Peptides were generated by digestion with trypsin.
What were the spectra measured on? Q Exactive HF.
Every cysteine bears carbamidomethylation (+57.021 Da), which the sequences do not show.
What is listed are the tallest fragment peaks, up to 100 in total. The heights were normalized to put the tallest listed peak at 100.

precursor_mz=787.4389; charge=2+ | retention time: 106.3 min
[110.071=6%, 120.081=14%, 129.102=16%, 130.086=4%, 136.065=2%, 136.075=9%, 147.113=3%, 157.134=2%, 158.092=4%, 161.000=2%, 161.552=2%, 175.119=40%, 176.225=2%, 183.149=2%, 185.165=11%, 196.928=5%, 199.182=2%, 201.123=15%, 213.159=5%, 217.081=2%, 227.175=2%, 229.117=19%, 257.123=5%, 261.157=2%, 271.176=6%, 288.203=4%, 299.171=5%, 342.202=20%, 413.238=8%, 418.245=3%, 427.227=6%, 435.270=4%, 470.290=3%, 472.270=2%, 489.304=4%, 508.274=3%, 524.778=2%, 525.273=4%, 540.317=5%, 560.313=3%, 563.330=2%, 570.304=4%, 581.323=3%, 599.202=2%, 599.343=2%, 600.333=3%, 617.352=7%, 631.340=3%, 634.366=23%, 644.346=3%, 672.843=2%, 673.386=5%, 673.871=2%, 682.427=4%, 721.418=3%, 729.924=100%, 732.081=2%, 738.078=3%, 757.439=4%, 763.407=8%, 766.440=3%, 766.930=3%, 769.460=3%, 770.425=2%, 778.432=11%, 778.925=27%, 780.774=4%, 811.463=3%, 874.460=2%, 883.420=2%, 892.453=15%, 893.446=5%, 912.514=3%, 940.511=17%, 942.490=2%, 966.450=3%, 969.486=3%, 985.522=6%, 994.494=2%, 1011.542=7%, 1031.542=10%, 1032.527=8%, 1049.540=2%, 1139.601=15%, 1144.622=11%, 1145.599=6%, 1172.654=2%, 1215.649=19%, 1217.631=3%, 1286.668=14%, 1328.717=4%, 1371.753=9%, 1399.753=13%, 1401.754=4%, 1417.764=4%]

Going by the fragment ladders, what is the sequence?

The precursor appears at m/z 787.4389 with charge 2+; its neutral mass is 1572.863 Da.

From a start of water plus a proton (19.018), the y ions read from the C-terminal end:
y1 175.119: +156.101 = R
y2 288.203: +113.084 = L/I
y3 435.270: +147.067 = F
y4 563.330: +128.060 = Q
y5 634.366: +71.036 = A
y6 763.407: +129.041 = E
y7 892.453: +129.046 = E
Last y -> MH+ (whole peptide): 681.42 = unidentified residues

b-ion series, N-terminus onward, starting at 1.007 (a proton):
b2 229.117: +228.110 = a gap that fits D + L/I, or E + V, or M + P (order open)
b3 342.202: +113.085 = L/I
b4 413.238: +71.036 = A
b6 682.427: +269.189 = a gap that fits L/I + R (order open)
b7 811.463: +129.036 = E
b8 940.511: +129.048 = E
b9 1011.542: +71.031 = A
b10 1139.601: +128.059 = Q
b11 1286.668: +147.067 = F
b12 1399.753: +113.085 = L/I
What is left from the last b ion to MH+ less water: 156.11 = R

What the steps support is <228.110>LA<269.189>EEAQFLR; they leave the rest open. L is written for L/I.

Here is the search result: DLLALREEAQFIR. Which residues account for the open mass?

The gap of 228.110 is DL, calculated 228.111.
The gap of 269.189 is LR, calculated 269.185.
Its calculated mass is 1572.862 Da, and the precursor gives 1572.863.

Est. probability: 99%
Assignments: [(175.119, "y_1"), (288.203, "y_2"), (435.270, "y_3"), (563.330, "y_4"), (634.366, "y_5"), (763.407, "y_6"), (892.453, "y_7"), (524.778, "y_8(2+)"), (581.323, "y_9(2+)"), (673.386, "y_11(2+)"), (729.924, "y_12(2+)"), (229.117, "b_2"), (342.202, "b_3"), (413.238, "b_4"), (682.427, "b_6"), (811.463, "b_7"), (940.511, "b_8"), (1011.542, "b_9"), (1139.601, "b_10"), (570.304, "b_10(2+)"), (1286.668, "b_11"), (1399.753, "b_12"), (158.092, "y_1-NH3"), (271.176, "y_2-NH3"), (418.245, "y_3-NH3"), (1215.649, "y_10-NH3"), (1328.717, "y_11-NH3"), (721.418, "y_12-NH3(2+)"), (201.123, "a_2"), (912.514, "a_8"), (1371.753, "a_12"), (778.432, "p-H2O(2+)"), (778.925, "p-NH3(2+)"), (199.182, "internal LL-CO"), (227.175, "internal LL"), (261.157, "internal FI"), (120.081, "immonium F")]